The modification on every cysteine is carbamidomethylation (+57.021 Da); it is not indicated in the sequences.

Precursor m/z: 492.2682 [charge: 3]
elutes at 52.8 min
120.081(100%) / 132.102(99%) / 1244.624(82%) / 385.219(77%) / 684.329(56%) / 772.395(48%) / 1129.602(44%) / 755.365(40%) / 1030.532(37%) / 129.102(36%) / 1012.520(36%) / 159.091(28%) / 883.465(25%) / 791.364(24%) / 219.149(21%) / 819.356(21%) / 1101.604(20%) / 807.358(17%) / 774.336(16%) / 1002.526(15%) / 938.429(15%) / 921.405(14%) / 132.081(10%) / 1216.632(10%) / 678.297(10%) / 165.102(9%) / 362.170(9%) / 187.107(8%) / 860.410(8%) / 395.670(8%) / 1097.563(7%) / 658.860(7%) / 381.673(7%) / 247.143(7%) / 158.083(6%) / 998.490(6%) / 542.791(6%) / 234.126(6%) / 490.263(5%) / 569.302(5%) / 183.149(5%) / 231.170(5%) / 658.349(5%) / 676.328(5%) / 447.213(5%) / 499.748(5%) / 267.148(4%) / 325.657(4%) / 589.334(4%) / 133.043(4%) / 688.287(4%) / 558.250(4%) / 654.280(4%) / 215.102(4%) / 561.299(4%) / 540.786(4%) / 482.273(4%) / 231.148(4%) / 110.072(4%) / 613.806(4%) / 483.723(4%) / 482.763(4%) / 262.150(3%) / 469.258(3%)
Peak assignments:
m/z 120.081: F immonium
m/z 132.102: y1
m/z 187.107: int. VD-CO
m/z 215.102: int. VD
m/z 219.149: int. FV-CO
m/z 231.170: y2
m/z 247.143: int. FV
m/z 362.170: int. FVD
m/z 385.219: b3
m/z 482.273: b4
m/z 490.263: int. KFVD
m/z 569.302: b5
m/z 613.806: b11-H2O++
m/z 684.329: b6
m/z 755.365: b7
m/z 883.465: b8
m/z 1012.520: b9-H2O
m/z 1030.532: b9
m/z 1101.604: a10
m/z 1129.602: b10
m/z 1216.632: a11
m/z 1244.624: b11
Leading candidate: RLDPSDAKFVDVI
Assignment confidence: firm
Mods: none
Elemental formula: C66H107N17O21
Theoretical neutral mass: 1473.7827 Da
Mass error: +0.0 ppm
Intensity explained: 63%
Bond coverage: 10 of 12
Organism: Homo sapiens
Residues the ladder does not order: R1-D3

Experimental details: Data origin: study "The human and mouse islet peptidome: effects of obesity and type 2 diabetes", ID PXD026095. The study covers Homo sapiens and Mus musculus. No protease was added before measurement. The data come from Q Exactive.